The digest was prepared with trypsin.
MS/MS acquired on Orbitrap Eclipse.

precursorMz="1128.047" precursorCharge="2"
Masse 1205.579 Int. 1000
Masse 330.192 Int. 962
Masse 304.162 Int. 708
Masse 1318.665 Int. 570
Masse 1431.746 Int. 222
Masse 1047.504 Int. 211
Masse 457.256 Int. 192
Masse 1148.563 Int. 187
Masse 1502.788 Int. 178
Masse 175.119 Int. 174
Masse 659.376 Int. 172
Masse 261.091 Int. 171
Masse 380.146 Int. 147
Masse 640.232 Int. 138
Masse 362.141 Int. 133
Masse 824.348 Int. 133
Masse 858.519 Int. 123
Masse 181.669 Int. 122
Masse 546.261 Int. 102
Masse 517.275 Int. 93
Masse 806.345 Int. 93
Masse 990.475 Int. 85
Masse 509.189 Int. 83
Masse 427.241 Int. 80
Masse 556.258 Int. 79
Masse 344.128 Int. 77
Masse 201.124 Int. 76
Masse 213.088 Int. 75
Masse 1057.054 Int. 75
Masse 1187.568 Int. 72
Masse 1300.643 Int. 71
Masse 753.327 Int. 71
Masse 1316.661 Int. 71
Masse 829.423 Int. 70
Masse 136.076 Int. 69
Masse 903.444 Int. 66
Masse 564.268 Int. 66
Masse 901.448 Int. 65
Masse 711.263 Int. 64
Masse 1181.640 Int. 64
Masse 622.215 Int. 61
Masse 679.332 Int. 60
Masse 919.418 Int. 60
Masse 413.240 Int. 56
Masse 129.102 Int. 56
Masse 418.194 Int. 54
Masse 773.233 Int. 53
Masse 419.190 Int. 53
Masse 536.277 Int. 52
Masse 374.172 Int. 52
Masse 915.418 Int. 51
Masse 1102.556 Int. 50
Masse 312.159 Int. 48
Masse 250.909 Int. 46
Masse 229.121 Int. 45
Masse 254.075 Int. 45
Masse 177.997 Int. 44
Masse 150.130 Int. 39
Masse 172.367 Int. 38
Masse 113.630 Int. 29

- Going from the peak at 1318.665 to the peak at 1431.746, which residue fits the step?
  Peak-to-peak difference 113.081; matches leucine or isoleucine (L/I), residue mass 113.084.

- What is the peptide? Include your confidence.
  METYDIAIIGTGSGNSILDER
Reliability: 99%
Other candidates: none

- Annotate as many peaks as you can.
  136.076 immonium Y | 175.119 y1 | 201.124 internal SI | 229.121 internal DI | 261.091 b2 | 304.162 y2 | 344.128 b3-18 | 362.141 b3 | 380.146 internal TYD | 413.240 internal DIAI | 419.190 y3 | 509.189 internal ETYD | 622.215 b5-18 | 640.232 b5 | 753.327 b6 | 806.345 b7-18 | 824.348 b7 | 903.444 y8 | 919.418 b8-18 | 990.475 y9 | 1047.504 y10 | 1148.563 y11 | 1187.568 y12-18 | 1205.579 y12 | 1300.643 y13-18 | 1318.665 y13 | 1431.746 y14 | 1502.788 y15